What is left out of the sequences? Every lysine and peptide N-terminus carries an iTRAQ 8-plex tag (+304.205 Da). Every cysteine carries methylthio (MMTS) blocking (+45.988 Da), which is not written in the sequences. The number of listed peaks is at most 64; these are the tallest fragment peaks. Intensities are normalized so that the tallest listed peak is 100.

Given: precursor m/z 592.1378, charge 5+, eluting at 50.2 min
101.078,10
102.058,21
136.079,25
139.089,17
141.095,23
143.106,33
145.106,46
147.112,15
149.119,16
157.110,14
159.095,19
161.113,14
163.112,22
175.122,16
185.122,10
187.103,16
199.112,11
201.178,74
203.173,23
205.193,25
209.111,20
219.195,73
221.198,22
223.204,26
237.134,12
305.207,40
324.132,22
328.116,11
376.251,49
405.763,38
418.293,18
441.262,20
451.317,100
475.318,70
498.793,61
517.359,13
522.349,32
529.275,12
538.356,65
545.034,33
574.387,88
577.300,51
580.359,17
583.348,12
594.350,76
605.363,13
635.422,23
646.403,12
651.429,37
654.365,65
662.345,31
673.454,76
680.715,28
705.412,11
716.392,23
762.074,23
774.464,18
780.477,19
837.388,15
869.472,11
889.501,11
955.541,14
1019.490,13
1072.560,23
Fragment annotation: {"y1 +K": 451.317, "y2 +S": 538.356, "y3 +L": 651.429, "y4 +E": 780.477, "y13+++": 654.365, "y15+++ +AD": 716.392, "y16+++ +H": 762.074, "b1 +A": 376.251, "b2 +V": 475.318, "b3 +V": 574.387, "b4 +V": 673.454, "b5++ +H": 405.763, "b7++ +AD": 498.793, "b10++ +PDD": 662.345, "b15+++": 680.715, "int(VH)": 237.134, "int(HAD)": 324.132, "int(DPD)": 328.116}
Best candidate: AVVVHADPDDLGKGGHELSK
Conf.: confident
Formula: C109[13C]21H214N35[15N]3O39
Error: -0.7 ppm
Share of listed intensity explained: 43%
Cleavages seen: 12 of 19
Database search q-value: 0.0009
Observed mass: 2955.653 Da

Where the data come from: Organisms in this study: Lupinus albus and Lupinus mutabilis. Experimental condition: material: embryonic axes; time: 96 h in vitro culture; medium: Heller medium. Digested with trypsin. Analysis was carried out on Q Exactive.